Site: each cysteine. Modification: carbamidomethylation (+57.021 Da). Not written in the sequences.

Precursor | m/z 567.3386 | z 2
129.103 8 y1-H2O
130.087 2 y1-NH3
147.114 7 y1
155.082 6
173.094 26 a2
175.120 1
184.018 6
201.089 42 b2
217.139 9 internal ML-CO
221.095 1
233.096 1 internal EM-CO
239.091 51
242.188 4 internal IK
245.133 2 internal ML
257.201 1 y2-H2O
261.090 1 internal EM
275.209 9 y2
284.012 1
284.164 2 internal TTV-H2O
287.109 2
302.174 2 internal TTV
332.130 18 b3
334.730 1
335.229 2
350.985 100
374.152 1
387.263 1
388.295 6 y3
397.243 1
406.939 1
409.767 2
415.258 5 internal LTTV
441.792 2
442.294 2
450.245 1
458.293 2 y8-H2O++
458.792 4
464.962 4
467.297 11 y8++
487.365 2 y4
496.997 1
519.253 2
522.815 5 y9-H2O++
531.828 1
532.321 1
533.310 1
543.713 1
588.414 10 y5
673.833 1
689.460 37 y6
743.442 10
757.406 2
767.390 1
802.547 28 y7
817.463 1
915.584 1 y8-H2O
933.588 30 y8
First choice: AEMLTTVIKK
How sure: very strong, 99%
Chemical formula: C50H92N12O15S
Explained intensity: 56%
Source protein: Melanoma-associated antigen C3 (MAGEC3, Q8TD91)
Residues: 480-489
Species: Homo sapiens
Residues the ladder does not order: A1-E2

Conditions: The sample was obtained from Homo sapiens. Digestion: trypsin. Fragmentation technique: HCD.